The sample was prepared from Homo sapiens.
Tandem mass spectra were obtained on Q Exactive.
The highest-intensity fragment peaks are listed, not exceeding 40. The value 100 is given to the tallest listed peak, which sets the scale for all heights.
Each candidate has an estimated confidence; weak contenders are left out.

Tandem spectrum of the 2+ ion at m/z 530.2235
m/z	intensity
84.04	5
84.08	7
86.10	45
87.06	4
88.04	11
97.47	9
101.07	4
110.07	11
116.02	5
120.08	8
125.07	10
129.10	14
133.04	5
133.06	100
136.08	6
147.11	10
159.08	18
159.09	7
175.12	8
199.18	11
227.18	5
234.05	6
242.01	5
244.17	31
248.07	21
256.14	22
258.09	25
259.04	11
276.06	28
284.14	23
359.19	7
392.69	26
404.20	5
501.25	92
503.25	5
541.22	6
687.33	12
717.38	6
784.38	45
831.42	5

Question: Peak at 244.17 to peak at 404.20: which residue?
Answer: The difference is 160.03, which corresponds to cysteine (C) with carbamidomethylation, residue mass 160.03.

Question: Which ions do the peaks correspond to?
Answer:
* 501.25 = y4
* 784.38 = y6
* 244.17 = y2
* 276.06 = b2
* 392.69 = y6(2+)
* 258.09 = int. C(+57.02)P
* 284.14 = int. PW
* 256.14 = int. PW-CO
* 248.07 = a2
* 129.10 = y1-H2O
* 687.33 = y5
* 88.04 = a1
* 147.11 = y1
* 84.08 = immonium K-NH3
* 159.09 = immonium W
* 541.22 = int. C(+57.02)PWP
* 404.20 = y3
* 133.04 = immonium C(cam)

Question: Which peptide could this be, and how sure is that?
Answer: DC(+57.02)PWPC(+57.02)PK (prob. 0.99)

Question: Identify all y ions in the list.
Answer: y1, y2, y3, y4, y5 and y6.